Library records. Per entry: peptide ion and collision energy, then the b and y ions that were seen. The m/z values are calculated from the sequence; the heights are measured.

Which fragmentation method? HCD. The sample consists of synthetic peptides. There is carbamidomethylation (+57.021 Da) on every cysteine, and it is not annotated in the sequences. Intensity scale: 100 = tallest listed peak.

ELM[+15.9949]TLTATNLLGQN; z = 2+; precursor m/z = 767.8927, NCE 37
133.061=100% y1
318.141=70% y3
261.119=70% y2
390.169=63% b3
491.217=42% b4
431.225=33% y4
604.301=32% b5
705.349=29% b6
243.134=23% b2
1104.561=21% b10
776.386=14% b7
991.477=11% b9
877.434=11% b8
544.309=9% y5
759.400=9% y7

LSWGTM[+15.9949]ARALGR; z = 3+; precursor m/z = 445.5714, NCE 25
567.795=100% y10^2+
611.311=74% y11^2+
474.756=57% y9^2+
201.123=15% b2
446.245=7% y8^2+
395.721=1% y7^2+
175.119=1% y1
416.262=1% y4
790.435=1% y7
322.204=1% y6^2+
552.287=1% b10^2+
232.140=1% y2

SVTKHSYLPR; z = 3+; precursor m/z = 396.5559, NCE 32
635.351=100% y5
386.709=100% y6^2+
772.410=68% y6
272.172=40% y2
548.319=37% y4
501.280=30% y8^2+
385.256=29% y3
175.119=27% y1
187.108=22% b2
450.756=9% y7^2+
274.663=9% y4^2+
550.814=4% y9^2+
277.158=3% b5^2+
900.505=2% y7
640.341=2% b6
320.674=2% b6^2+

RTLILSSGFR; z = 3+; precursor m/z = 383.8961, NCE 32
484.324=100% b4
553.273=78% y5
371.240=76% b3
466.241=39% y4
175.119=34% y1
379.209=26% y3
597.408=16% b5
666.357=14% y6
258.156=9% b2
322.187=6% y2
684.440=2% b6
233.624=1% y4^2+
186.124=1% b3^2+